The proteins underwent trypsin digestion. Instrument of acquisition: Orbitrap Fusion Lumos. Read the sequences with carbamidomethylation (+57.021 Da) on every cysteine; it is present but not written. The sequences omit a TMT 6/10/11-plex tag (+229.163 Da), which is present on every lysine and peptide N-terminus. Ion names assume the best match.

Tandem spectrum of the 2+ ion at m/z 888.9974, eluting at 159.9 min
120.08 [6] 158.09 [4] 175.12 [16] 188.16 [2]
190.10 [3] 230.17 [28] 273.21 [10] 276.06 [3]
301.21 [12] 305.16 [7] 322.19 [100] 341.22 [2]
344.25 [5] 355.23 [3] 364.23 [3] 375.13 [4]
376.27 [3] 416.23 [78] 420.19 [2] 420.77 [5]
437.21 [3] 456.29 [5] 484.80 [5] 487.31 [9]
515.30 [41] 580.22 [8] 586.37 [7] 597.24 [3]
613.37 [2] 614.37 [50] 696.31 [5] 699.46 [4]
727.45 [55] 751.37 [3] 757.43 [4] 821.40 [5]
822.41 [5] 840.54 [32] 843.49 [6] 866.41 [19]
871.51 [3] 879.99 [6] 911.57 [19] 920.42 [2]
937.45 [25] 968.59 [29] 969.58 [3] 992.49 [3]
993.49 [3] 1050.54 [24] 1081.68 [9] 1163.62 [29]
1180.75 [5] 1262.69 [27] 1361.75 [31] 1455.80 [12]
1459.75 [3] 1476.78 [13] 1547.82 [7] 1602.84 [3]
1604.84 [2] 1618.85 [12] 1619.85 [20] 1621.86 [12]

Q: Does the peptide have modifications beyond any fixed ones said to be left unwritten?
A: Modifications to report: none.

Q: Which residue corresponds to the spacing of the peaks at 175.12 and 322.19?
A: Observed difference: 147.07. Matching residue: phenylalanine (F). Residue mass: 147.07.

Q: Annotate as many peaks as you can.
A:
120.08  imm F
158.09  y1-NH3
175.12  y1
230.17  whole tag
273.21  a1
276.06  int(CD)
301.21  b1
305.16  y2-NH3
322.19  y2
341.22  int(AGIV)
355.23  int(LLAG)
375.13  int(VCD)
416.23  b2
420.19  y3-NH3
437.21  y3
487.31  a3
515.30  b3
580.22  y4-NH3
586.37  a4
597.24  y4
614.37  b4
696.31  y5
699.46  a5
727.45  b5
840.54  b6
866.41  y7
879.99  p-H2O^2
911.57  b7
920.42  y8-NH3
937.45  y8
968.59  b8
1050.54  y9
1081.68  b9
1163.62  y10
1180.75  b10
1262.69  y11
1361.75  y12
1455.80  b12
1459.75  y13-NH3
1476.78  y13

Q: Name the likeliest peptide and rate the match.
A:
1) ADVVLLAGIVCDFR - 0.99

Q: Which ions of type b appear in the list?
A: b1, b2, b3, b4, b5, b6, b7, b8, b9, b10 and b12.

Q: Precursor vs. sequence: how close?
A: That is an error of -0.2 ppm, since the calculated m/z is 888.9976.